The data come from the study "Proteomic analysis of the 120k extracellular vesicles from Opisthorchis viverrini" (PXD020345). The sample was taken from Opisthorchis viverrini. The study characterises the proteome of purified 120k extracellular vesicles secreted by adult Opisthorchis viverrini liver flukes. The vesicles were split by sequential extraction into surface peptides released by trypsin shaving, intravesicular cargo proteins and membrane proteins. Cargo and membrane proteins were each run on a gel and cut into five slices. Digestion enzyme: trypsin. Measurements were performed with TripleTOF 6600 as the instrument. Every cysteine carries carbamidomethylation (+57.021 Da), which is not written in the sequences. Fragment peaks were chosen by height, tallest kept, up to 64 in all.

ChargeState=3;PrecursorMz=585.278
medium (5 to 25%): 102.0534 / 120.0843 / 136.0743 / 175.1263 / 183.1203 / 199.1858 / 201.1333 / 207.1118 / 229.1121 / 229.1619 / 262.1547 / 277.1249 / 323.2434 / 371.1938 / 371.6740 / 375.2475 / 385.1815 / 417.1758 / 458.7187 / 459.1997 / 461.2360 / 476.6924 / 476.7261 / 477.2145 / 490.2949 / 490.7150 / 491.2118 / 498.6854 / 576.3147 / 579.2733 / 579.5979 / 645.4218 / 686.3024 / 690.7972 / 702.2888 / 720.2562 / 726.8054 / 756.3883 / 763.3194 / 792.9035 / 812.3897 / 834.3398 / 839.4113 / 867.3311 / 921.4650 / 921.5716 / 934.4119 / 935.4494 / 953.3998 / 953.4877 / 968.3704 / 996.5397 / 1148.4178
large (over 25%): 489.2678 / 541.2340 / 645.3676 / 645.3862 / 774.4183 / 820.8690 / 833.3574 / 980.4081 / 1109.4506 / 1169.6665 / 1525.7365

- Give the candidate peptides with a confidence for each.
  LDGRDEM[+15.9949]FEGVNLSR (prob. 0.99)

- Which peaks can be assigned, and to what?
  102.0534 [E immonium], 229.1121 [b2], 262.1547 [y2], 375.2475 [y3], 417.1758 [b7^2], 461.2360 [y8^2], 489.2678 [y4], 490.7150 [b8^2], 579.2733 [prec-H2O^3], 579.5979 [prec-NH3^3], 645.3676 [y6], 686.3024 [b6], 756.3883 [y7-H2O], 774.4183 [y7], 820.8690 [y14^2], 833.3574 [b7], 921.4650 [y8], 980.4081 [b8], 1109.4506 [b9], 1525.7365 [y13]